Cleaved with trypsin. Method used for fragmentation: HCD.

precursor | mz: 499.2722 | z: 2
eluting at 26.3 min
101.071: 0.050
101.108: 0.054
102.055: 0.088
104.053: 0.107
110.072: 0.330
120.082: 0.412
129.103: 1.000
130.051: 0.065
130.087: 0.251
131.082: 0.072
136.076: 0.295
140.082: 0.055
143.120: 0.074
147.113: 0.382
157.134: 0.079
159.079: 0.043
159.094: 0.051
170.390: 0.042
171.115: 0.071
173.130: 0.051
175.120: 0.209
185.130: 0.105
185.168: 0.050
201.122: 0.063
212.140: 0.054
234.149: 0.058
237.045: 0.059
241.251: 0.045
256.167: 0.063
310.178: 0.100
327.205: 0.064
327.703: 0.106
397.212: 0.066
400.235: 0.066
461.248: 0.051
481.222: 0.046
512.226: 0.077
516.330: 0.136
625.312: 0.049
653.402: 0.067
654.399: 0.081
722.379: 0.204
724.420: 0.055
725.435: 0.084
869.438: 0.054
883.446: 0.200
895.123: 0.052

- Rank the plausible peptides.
  KFPLN(deam)YSK (very likely, 95%)

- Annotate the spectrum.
  147.113 y1 +K, 234.149 y2 +S, 397.212 y3 +Y, 512.226 y4 +N(deam), 625.312 y5 +L, 722.379 y6 +P, 869.438 y7 +F, 129.103 y1-H2O, 130.087 y1-NH3, 101.108 a1, 120.082 Imm-F, 136.076 Imm-Y

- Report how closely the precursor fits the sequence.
  The deviation from the calculated m/z of 499.2713 is +1.8 ppm.

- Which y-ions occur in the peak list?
  y1, y2, y3, y4, y5, y6 and y7.

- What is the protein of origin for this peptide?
  Altered inheritance of mitochondria protein 9, mitochondrial (AIM9, P40053), residues 560 to 567.

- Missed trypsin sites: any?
  Missed cleavage count: 1; located after K1.